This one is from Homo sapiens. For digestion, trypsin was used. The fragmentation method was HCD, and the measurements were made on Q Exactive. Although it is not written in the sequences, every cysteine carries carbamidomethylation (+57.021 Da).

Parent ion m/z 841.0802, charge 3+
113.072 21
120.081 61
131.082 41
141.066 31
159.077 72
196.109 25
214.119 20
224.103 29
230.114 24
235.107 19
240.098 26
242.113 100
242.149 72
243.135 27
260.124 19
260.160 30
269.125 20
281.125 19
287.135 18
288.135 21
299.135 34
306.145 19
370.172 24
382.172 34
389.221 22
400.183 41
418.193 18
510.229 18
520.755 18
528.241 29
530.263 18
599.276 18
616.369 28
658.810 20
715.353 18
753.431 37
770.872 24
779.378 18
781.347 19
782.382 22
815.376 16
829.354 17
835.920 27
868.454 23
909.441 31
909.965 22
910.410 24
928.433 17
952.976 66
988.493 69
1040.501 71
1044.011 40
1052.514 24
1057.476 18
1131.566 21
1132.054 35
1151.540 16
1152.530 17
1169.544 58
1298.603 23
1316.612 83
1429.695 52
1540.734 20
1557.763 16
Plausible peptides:
* GTTGTQASFLQLFEGDDHKVEQL (99%)
Calculated mass: 2520.2132 Da
Explained intensity: 77%
Backbone bonds with an ion: 15 of 22
Species: Homo sapiens
Measured neutral mass: 2520.219 Da
Residues whose order the peaks leave open: G1-T2, G4-T5, S8-F9, G15-D16, K19-E21, Q22-L23
Assignments: 242.11 [b3-H2O], 1316.61 [y11], 159.08 [b2], 242.15 [y2-H2O], 1040.50 [y9], 988.49 [y17^2], 952.98 [y16^2], 120.08 [Imm-F], 1169.54 [y10], 1429.70 [y12], 131.08 [a2], 400.18 [b5-H2O], 1044.01 [y18-NH3^2], 753.43 [y6], 299.14 [b4-H2O], 141.07 [b2-H2O], 260.16 [y2], 528.24 [b6-H2O], 616.37 [y5], 243.14 [y2-NH3], 835.92 [y14^2], 230.11 [internal TQ], 770.87 [y13-NH3^2], 1052.51 [y18^2], 1298.60 [y11-H2O], 868.45 [y7], 389.22 [internal FLQ], 288.14 [internal ASF-H2O], 1131.57 [y20^2], 269.13 [internal GTQ-H2O], 658.81 [y11^2], 1540.73 [y13-NH3], 306.15 [internal ASF], 235.11 [internal SF], 260.12 [b3], 287.14 [internal GTQ], 599.28 [b7-H2O], 418.19 [b5], 779.38 [y13^2], 520.76 [y9^2], 715.35 [y12^2], 1152.53 [y10-NH3], 1151.54 [y10-H2O], 1557.76 [y13]